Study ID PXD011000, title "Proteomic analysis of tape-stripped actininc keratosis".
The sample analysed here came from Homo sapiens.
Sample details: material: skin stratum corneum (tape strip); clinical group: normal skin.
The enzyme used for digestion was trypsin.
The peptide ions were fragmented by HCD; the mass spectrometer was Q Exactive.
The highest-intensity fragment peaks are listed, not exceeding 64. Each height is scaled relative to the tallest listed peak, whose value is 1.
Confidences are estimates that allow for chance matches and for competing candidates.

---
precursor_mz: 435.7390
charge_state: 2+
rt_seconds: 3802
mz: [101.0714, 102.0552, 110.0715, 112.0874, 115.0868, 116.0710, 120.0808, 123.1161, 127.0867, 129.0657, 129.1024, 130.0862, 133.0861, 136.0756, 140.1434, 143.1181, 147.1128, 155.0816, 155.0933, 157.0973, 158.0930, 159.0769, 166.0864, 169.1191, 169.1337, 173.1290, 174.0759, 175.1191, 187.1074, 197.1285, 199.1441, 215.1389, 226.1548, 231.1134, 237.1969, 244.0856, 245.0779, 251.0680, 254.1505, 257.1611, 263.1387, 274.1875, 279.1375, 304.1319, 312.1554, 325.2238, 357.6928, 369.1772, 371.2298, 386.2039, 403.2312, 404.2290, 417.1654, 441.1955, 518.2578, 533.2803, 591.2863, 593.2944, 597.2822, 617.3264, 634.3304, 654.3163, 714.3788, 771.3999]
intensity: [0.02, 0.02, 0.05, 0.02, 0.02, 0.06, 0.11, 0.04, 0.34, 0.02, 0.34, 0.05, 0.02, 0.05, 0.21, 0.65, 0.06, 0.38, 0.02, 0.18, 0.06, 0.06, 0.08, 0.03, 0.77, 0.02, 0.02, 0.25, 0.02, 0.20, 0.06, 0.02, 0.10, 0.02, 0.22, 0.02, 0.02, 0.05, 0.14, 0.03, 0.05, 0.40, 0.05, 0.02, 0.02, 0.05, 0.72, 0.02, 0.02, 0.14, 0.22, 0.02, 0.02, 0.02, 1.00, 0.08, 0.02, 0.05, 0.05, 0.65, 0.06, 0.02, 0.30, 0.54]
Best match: VGPVDEVR 99%
Modifications: none
Elemental formula: C37H63N11O13
Monoisotopic mass: 869.4607 Da
Precursor error: +3.2 ppm
Explained intensity: 73%
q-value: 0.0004
Species: Homo sapiens
Precursor neutral mass: 869.463 Da
Specificity: one end was not made by the enzyme
Stretches of unproven order: none
Assignments: y(4) = 518.2578, internal PV-CO = 169.1337, y(6) 2+ = 357.6928, y(5) = 617.3264, y(7) = 771.3999, y(2) = 274.1875, internal GP = 155.0816, internal GP-CO = 127.0867, a(2) = 129.1024, y(6) = 714.3788, y(1) = 175.1191, y(3) = 403.2312, internal PV = 197.1285, b(2) = 157.0973, b(3) = 254.1505, y(7) 2+ = 386.2039, a(3) = 226.1548, y(1)-NH3 = 158.0930, y(2)-NH3 = 257.1611, imm(E) = 102.0552, internal PVD = 312.1554, internal GPVD = 369.1772, internal DE = 245.0779, internal PVDE = 441.1955, imm(R-NH3) = 112.0874